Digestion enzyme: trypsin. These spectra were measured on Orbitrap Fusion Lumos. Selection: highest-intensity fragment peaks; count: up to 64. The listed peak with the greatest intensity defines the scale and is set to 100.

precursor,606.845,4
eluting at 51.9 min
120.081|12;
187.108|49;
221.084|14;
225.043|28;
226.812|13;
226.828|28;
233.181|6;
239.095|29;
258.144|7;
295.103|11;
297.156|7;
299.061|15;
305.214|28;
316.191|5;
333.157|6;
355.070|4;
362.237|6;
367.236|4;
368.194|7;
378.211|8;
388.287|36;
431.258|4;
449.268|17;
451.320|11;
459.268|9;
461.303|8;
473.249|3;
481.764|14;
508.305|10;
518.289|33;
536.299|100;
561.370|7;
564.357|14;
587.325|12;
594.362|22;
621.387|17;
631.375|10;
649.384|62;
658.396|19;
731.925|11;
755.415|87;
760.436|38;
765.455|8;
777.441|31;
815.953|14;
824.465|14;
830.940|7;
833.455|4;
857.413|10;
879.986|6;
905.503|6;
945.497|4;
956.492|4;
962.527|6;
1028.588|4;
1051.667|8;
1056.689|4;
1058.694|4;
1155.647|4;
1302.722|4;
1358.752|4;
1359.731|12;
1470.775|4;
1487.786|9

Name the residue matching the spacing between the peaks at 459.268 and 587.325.
Delta = 128.057; match: glutamine (Q) (residue mass 128.059).

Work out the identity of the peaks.
immonium F: 120.081
internal-PAQ: 297.156
intact tag: 305.214
internal-QGF: 333.157
b1: 362.237
internal-PAQA: 368.194
y7(2+): 378.211
b2-18: 431.258
b2: 449.268
y4: 459.268
a3: 508.305
b3-18: 518.289
b3: 536.299
internal-QK[TMTpro]: 561.370
y5: 587.325
y8(2+): 594.362
a4: 621.387
b4-18: 631.375
b4: 649.384
y9(2+): 658.396
y10(2+): 731.925
y7: 755.415
y11(2+): 760.436
internal-GFQK[TMTpro]: 765.455
b5: 777.441
y12-17(2+): 815.953
y12(2+): 824.465
y13-17(2+): 879.986
b6: 905.503
b7-17: 945.497
b7: 962.527

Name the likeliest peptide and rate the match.
[TMTpro]-GSSLQQGFQK[TMTpro]PAQAVNR, 0.99

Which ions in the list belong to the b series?
b1, b2, b3, b4, b5, b6 and b7.

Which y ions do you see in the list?
y4, y5, y7, y8, y9, y10, y11 and y12.

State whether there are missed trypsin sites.
Missed sites: 0.